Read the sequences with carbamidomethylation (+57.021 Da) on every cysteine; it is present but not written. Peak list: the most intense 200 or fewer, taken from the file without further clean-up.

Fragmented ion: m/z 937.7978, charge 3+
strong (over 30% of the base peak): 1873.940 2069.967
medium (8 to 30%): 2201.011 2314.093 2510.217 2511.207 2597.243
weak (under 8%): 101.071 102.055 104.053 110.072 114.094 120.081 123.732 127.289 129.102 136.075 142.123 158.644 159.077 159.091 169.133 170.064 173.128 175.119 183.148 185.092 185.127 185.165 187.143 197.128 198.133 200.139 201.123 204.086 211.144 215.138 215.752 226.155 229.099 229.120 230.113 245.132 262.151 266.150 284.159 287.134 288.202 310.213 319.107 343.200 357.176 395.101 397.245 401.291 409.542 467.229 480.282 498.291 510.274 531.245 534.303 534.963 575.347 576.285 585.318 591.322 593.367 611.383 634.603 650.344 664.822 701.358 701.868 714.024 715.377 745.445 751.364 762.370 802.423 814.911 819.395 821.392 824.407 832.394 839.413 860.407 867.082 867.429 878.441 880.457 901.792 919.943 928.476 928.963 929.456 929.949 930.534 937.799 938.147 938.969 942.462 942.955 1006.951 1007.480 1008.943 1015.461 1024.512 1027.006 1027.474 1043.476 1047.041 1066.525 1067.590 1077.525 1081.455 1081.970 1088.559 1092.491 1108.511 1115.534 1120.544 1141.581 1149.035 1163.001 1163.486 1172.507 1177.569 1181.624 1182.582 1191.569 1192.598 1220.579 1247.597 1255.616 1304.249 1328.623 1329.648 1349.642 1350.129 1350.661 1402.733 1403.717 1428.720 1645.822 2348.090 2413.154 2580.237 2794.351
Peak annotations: nothing assigned
Top candidate: none found
Precursor neutral mass: 2810.372 Da

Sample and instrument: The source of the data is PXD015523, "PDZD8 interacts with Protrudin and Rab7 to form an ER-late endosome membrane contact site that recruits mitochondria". Sample species: Homo sapiens. The sample: strain: HCT116; material: cells; treatment: DSP crosslinking; extract: immunoprecipitation, on-bead tryptic digest. Peptides were generated by digestion with trypsin. Acquisition was done on Q Exactive Plus. Charge deconvolution was applied to those fragments whose charge was readable.